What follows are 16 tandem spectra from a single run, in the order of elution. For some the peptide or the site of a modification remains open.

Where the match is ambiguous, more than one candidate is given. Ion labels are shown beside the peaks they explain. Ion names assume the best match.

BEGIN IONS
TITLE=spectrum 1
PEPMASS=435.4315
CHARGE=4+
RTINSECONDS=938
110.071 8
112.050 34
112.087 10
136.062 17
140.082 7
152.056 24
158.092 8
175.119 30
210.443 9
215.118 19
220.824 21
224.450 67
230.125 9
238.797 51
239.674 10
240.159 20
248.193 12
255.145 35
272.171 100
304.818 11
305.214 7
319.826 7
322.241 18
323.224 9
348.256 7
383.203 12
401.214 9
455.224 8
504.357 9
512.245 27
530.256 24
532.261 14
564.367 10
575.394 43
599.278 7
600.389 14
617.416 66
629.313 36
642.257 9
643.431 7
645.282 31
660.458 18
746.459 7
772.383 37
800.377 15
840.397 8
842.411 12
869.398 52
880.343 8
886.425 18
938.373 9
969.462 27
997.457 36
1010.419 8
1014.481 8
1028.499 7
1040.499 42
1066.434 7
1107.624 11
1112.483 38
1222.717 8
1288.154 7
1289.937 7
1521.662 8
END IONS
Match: none found

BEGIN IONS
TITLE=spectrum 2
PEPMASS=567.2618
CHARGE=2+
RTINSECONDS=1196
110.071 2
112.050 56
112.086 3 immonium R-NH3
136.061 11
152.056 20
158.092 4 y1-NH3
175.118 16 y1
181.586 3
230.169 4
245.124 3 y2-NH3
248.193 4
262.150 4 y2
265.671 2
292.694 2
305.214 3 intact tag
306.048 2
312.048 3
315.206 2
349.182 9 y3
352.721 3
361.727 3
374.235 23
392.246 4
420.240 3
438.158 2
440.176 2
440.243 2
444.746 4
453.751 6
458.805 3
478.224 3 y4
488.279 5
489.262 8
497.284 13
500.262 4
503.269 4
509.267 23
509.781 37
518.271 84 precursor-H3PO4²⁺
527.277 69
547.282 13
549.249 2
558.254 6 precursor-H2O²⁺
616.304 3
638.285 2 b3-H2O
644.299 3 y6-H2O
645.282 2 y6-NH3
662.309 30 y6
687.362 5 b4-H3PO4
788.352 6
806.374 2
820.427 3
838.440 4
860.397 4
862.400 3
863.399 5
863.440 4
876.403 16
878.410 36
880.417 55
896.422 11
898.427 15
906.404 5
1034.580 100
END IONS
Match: [TMTpro]-S[Phospho]PSESSR [95%]

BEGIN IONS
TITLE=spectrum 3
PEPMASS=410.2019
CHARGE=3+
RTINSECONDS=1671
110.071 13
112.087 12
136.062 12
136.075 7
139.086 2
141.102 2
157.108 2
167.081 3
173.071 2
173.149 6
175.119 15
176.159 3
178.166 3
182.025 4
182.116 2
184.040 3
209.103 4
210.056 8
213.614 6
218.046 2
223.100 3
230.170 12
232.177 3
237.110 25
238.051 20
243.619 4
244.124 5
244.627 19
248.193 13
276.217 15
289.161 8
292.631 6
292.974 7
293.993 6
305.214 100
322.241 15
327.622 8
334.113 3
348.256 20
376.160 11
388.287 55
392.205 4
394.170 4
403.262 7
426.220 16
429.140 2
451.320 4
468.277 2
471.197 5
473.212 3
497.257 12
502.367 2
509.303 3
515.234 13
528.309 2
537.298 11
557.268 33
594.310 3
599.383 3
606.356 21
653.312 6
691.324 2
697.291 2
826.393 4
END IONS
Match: unidentified

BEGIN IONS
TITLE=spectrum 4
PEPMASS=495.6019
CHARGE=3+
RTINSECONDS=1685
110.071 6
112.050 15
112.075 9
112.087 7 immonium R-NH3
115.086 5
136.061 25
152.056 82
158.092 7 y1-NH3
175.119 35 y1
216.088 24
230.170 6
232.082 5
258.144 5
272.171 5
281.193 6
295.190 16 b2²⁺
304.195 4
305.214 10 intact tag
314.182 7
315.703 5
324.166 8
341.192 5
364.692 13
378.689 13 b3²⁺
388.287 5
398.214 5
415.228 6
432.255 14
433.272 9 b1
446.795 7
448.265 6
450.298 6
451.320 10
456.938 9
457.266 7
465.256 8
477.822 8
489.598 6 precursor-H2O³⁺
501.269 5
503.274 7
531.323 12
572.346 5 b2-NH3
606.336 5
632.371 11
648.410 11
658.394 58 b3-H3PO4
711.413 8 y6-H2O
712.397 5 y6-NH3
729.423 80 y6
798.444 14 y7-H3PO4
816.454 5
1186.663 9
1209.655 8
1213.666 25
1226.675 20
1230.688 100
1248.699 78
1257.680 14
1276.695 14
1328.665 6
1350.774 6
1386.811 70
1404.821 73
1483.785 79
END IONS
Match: [TMTpro]-QRS[Phospho]LELQAR [35%]

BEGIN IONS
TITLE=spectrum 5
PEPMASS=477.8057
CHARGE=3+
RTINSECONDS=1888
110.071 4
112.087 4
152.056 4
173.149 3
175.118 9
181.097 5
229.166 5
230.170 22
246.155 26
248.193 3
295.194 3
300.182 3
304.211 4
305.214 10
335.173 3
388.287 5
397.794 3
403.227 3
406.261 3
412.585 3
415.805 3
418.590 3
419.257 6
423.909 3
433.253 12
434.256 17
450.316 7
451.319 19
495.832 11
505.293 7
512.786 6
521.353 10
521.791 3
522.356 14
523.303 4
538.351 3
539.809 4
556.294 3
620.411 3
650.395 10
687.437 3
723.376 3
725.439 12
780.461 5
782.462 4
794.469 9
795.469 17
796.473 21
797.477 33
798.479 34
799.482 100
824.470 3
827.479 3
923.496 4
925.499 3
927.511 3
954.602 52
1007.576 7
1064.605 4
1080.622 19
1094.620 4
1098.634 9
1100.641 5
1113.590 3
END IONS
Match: unassigned

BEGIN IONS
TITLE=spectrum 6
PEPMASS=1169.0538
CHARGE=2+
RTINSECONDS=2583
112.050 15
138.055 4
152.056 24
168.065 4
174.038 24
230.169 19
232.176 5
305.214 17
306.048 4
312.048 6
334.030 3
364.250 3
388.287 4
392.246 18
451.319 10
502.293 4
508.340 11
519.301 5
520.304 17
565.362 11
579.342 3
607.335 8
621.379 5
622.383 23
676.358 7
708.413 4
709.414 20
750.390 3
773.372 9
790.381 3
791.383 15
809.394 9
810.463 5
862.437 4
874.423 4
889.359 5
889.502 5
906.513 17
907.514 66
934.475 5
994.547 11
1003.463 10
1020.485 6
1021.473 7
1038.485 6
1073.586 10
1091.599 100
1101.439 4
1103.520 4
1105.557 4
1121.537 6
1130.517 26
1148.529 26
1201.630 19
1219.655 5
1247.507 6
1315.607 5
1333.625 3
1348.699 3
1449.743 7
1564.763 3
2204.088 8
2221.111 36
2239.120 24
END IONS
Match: unknown

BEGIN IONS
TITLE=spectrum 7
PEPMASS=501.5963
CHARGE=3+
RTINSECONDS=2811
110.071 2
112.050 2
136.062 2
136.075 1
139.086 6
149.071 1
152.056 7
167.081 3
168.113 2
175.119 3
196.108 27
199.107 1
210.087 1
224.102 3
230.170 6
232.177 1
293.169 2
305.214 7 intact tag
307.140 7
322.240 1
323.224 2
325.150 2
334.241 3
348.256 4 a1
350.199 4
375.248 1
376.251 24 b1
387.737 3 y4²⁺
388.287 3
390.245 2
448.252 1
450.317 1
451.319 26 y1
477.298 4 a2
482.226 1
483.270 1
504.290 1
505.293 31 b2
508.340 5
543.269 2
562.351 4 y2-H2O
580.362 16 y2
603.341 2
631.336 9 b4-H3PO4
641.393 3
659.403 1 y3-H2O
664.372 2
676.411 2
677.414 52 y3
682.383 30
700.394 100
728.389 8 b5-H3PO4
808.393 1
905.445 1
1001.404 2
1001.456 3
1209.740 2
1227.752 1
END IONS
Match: [TMTpro]-AEGS[Phospho]PPEK[TMTpro] [98%]

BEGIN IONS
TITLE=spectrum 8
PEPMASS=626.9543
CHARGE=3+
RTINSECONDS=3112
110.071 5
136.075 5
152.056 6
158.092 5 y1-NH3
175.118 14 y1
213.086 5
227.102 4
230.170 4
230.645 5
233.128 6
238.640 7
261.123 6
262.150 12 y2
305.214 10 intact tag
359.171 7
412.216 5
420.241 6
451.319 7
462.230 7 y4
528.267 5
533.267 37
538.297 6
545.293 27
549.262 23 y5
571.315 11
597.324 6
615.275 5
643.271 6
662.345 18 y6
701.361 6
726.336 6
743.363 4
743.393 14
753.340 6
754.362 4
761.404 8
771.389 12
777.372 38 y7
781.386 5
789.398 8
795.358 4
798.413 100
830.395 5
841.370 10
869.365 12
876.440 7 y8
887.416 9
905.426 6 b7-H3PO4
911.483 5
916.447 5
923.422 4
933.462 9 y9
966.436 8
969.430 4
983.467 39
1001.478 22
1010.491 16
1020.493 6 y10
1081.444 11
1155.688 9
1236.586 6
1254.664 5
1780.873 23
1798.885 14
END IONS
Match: [TMTpro]-SS[Phospho]QGDSGVDLSAESR [50%]; or [TMTpro]-S[Phospho]SQGDSGVDLSAESR [40%]
Same sequence; the site is what is uncertain.

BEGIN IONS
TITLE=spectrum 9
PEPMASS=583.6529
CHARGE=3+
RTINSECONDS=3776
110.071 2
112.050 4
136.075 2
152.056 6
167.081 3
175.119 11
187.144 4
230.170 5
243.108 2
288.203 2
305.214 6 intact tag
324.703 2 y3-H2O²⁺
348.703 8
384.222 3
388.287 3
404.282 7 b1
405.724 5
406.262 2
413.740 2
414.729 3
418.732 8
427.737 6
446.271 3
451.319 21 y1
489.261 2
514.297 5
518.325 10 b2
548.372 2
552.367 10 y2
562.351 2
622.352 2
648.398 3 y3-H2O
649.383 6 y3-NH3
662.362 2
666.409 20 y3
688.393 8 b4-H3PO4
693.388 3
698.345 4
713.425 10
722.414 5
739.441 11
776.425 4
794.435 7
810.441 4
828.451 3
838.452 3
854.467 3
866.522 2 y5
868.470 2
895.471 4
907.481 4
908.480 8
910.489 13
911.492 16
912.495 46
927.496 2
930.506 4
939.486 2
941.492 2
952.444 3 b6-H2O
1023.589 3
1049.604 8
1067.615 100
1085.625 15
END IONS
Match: [TMTpro]-VNTS[Phospho]PSINTK[TMTpro] [85%]; or [TMTpro]-VNT[Phospho]SPSINTK[TMTpro] [15%]
Same sequence; the site is what is uncertain.

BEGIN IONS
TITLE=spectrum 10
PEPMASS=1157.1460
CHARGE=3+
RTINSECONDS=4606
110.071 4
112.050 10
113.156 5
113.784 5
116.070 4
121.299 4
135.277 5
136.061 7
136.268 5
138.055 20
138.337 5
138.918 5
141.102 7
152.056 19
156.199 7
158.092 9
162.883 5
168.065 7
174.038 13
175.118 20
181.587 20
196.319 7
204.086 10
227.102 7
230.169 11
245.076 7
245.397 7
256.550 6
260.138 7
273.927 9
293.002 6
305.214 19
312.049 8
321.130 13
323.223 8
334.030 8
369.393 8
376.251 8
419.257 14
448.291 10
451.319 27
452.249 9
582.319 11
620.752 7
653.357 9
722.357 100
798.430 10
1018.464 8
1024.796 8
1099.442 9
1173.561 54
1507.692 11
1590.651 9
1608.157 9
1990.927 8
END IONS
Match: unidentified

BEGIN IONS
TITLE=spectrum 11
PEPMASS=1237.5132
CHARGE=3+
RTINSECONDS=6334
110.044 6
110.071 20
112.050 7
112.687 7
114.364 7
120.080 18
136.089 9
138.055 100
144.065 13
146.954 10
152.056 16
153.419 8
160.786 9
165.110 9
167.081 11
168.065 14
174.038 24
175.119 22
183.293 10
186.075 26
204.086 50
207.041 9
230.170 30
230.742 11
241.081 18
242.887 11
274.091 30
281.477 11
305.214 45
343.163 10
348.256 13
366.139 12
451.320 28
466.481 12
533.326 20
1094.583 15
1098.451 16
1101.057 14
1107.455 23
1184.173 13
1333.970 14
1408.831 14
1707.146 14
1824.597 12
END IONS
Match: no confident match

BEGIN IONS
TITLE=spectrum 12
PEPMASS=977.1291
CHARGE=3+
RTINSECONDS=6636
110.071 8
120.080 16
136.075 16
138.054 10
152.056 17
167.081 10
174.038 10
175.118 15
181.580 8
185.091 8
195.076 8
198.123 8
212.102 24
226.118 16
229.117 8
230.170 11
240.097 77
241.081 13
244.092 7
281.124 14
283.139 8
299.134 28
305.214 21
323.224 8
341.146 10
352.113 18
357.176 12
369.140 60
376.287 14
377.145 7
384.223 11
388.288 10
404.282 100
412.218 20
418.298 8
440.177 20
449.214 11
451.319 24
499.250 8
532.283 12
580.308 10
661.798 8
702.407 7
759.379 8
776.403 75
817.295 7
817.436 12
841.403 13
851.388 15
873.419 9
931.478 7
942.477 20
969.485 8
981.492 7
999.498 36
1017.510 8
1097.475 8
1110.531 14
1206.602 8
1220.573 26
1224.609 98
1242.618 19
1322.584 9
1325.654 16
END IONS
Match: no confident match

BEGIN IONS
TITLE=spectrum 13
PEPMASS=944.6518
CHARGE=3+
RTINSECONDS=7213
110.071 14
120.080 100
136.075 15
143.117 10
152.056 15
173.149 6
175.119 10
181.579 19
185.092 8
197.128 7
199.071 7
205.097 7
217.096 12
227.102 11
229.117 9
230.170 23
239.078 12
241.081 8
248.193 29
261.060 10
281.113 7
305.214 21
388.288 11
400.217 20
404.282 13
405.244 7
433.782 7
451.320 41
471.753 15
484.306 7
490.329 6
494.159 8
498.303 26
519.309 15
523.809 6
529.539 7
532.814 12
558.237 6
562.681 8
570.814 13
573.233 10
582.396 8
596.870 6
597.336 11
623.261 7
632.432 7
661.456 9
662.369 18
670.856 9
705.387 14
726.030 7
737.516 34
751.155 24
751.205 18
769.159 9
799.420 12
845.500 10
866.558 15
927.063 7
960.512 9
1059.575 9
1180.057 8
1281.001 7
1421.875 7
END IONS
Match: unknown

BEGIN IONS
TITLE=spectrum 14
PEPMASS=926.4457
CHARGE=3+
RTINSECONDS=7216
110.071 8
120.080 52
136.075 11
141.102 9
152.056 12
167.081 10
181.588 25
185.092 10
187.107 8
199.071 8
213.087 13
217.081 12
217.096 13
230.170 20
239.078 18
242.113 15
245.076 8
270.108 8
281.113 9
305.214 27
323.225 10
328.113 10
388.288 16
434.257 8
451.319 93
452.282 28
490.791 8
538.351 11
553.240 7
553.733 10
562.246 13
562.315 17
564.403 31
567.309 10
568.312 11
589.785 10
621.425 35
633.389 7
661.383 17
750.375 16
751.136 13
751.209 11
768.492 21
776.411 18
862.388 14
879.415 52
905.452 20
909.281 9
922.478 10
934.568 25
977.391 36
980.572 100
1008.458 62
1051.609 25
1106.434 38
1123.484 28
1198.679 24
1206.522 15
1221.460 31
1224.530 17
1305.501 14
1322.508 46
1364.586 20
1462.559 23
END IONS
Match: unknown

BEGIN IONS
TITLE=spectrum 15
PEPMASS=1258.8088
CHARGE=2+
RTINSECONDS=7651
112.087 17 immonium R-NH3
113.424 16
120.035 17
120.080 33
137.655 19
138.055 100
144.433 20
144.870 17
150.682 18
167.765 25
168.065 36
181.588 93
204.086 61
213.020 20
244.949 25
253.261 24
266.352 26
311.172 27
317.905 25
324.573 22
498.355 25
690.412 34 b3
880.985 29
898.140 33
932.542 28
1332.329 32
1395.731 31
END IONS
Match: [TMTpro]-QTRTLLLK[TMTpro]NYLIK[TMTpro] [45%]

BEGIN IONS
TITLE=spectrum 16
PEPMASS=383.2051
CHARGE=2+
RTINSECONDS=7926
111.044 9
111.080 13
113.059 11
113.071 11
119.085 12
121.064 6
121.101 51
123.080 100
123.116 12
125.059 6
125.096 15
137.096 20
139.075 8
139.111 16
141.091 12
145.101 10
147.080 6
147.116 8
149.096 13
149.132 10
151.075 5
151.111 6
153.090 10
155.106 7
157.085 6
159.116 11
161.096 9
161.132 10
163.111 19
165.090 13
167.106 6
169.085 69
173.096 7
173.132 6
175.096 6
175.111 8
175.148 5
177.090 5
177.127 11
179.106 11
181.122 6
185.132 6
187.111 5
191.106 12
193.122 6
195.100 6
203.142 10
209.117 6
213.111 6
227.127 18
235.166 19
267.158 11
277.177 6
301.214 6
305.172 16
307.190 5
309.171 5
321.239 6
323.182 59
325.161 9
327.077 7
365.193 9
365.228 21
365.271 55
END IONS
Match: no reliable match

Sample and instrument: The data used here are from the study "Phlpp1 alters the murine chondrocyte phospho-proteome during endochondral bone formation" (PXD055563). The origin of the sample is Mus musculus. Conditions of this sample: material: chondrocytes; extract: phosphopeptide enriched (Fe-NTA); fraction: 01. Proteolytic enzyme: trypsin. Data were collected on Orbitrap Fusion Lumos.